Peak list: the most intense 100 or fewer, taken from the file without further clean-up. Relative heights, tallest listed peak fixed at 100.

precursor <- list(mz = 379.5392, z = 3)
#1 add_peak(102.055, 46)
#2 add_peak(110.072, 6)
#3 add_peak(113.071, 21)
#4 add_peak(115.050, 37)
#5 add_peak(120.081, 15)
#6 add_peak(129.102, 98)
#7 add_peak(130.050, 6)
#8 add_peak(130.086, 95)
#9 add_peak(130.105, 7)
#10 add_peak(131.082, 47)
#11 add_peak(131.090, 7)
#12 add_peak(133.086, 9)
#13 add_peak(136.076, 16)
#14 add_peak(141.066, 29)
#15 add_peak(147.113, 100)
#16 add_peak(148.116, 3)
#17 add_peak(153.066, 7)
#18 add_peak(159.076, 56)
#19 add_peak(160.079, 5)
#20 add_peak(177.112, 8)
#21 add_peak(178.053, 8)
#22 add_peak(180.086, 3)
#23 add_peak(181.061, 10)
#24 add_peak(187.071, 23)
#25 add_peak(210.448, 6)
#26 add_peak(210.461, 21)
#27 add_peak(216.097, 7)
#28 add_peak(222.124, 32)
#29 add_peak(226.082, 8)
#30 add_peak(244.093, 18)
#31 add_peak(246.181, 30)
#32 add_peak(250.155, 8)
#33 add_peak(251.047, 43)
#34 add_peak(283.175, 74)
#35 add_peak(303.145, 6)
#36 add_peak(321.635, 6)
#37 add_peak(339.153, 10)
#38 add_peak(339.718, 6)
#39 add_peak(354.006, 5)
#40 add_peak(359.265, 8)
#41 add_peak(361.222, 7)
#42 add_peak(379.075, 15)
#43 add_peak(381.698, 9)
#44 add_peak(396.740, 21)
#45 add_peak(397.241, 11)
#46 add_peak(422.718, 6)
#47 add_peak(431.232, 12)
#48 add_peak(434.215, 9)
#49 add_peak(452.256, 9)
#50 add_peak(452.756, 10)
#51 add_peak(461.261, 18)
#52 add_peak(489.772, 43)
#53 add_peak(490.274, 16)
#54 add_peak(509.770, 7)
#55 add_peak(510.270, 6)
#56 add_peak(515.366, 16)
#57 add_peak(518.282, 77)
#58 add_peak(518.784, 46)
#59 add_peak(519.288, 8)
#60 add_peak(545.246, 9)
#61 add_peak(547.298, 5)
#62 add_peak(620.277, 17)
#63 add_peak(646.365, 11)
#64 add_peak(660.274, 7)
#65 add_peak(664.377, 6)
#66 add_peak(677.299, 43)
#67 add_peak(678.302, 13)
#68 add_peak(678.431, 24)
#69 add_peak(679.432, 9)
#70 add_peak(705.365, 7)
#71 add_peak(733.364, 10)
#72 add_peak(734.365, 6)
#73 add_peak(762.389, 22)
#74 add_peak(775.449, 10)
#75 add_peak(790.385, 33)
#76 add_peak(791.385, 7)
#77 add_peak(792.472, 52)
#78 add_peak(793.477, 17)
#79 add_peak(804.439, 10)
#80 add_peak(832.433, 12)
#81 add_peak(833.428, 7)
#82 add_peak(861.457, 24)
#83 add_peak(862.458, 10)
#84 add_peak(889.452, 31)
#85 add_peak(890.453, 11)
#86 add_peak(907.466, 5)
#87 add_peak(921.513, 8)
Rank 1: TGGENYRIVK
Posterior probability: 0.99
Molecular formula: C49H81N15O16
Share of listed intensity explained: 62%
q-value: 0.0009
Order not fixed by the main ion series: none
Marked peaks: 102.055 imm. E, 115.050 int(GG), 129.102 y_1-18, 130.086 y_1-17, 130.105 y_1-18+i, 131.082 a_2, 131.090 y_1-17+i, 136.076 imm. Y, 141.066 b_2-18, 147.113 y_1, 148.116 y_1+i, 159.076 b_2, 160.079 b_2+i, 187.071 int(GE), 216.097 b_3, 226.082 int(EN-18), 244.093 int(EN), 246.181 y_2, 339.718 y_5(2+), 359.265 y_3, 396.740 y_6(2+), 397.241 y_6(2+)+i, 434.215 int(NYR), 452.256 y_7-18(2+), 452.756 y_7-18(2+)+i, 461.261 y_7(2+), 489.772 y_8(2+), 490.274 y_8(2+)+i, 509.770 y_9-17(2+), 510.270 y_9-17(2+)+i, 515.366 y_4, 518.282 y_9(2+), 518.784 y_9(2+)+i, 519.288 y_9(2+)+2i, 547.298 int(NYRI), 678.431 y_5, 679.432 y_5+i, 775.449 y_6-17, 792.472 y_6, 793.477 y_6+i, 921.513 y_7

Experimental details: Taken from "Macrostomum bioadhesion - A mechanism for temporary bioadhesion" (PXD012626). The biological material was derived from Macrostomum lignano. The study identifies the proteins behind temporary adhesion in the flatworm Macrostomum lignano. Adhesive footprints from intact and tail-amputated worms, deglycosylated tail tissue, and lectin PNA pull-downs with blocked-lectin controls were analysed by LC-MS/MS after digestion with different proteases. Recorded for this sample: strain: DV1; material: adhesive footprints. Protease: trypsin. Spectra were recorded on Q Exactive using HCD fragmentation.